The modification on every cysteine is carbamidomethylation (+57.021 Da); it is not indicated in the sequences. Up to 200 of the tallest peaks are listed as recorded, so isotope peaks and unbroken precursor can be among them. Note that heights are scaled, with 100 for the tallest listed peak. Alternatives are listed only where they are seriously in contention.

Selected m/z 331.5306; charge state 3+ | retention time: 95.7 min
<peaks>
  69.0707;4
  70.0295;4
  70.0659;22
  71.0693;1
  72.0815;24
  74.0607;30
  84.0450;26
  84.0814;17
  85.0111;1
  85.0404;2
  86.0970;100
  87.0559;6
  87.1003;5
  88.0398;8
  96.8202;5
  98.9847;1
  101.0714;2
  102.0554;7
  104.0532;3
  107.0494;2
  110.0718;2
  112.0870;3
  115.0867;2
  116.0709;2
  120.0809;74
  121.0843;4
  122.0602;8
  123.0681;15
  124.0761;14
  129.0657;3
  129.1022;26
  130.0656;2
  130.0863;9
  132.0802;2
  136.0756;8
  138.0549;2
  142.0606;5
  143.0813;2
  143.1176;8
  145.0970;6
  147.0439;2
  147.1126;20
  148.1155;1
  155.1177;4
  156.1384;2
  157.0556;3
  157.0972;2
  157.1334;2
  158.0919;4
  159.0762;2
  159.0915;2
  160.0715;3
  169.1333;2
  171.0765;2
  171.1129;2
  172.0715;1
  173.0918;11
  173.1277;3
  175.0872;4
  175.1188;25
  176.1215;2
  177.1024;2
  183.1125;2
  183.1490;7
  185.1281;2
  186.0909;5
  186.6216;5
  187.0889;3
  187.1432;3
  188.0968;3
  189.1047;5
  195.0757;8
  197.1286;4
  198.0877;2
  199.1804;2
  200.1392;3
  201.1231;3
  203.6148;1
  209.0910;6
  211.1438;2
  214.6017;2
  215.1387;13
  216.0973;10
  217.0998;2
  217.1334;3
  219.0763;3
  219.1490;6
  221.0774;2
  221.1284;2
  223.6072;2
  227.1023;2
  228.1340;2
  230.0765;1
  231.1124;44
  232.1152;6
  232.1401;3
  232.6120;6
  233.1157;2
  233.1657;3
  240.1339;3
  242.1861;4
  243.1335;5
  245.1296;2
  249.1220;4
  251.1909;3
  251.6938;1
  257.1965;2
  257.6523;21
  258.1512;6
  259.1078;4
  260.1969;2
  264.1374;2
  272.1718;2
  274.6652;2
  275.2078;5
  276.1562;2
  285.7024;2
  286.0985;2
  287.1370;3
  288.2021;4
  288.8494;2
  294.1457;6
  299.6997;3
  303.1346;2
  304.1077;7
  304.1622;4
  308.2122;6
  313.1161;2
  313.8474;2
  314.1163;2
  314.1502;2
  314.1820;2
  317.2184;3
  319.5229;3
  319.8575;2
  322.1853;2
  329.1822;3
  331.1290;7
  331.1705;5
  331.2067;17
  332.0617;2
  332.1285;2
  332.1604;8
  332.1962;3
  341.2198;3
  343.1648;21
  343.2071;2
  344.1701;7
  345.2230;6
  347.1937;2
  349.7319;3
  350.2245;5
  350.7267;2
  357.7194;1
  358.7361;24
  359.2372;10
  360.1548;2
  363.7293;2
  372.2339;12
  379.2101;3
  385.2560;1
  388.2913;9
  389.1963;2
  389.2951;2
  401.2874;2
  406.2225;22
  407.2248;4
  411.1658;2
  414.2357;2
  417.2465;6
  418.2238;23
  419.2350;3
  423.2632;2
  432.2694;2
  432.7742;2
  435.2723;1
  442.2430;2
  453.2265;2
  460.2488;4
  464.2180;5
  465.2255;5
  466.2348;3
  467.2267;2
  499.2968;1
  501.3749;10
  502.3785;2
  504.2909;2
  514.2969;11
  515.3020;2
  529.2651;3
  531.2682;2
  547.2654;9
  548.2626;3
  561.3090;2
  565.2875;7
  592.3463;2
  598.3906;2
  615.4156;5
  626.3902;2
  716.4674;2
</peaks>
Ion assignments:
147.1126 → y1
74.0607 → y1(2+)
275.2078 → y2
388.2913 → y3
501.3749 → y4
251.1909 → y4(2+)
615.4156 → y5
308.2122 → y5(2+)
716.4674 → y6
358.7361 → y6(2+)
432.2694 → y7(2+)
129.1022 → y1-H2O
130.0863 → y1-NH3
257.1965 → y2-H2O
598.3906 → y5-NH3
299.6997 → y5-NH3(2+)
349.7319 → y6-H2O(2+)
350.2245 → y6-NH3(2+)
423.2632 → y7-H2O(2+)
259.1078 → b2-H2O
360.1548 → b3-H2O
102.0554 → a1
249.1220 → a2
329.1822 → int. TNL
341.2198 → int. NLL
84.0450 → imm E-H2O
84.0814 → imm K-NH3
86.0970 → imm L/I
87.0559 → imm N
120.0809 → imm F
87.1003 → imm L/I iso1
121.0843 → imm F iso1
148.1155 → y1 iso1
251.6938 → y4(2+) iso1
350.7267 → y6-NH3(2+) iso1
359.2372 → y6(2+) iso1
389.2951 → y3 iso1
432.7742 → y7(2+) iso1
502.3785 → y4 iso1
Rank 1: EFTNLLKK [99%]
Chemical formula: C46H77N11O13
Calculated mass: 991.5702 Da
Precursor mass error: -0.3 ppm
Explained intensity: 37%
Backbone bonds with an ion: 7 of 7
Measured neutral mass: 991.570 Da

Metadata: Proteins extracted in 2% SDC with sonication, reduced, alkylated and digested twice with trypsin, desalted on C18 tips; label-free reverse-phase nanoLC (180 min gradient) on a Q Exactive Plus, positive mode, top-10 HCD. The sample: organism: Synechococcus; treatment: uninfected. The proteins underwent trypsin digestion. MS/MS fragmentation: HCD.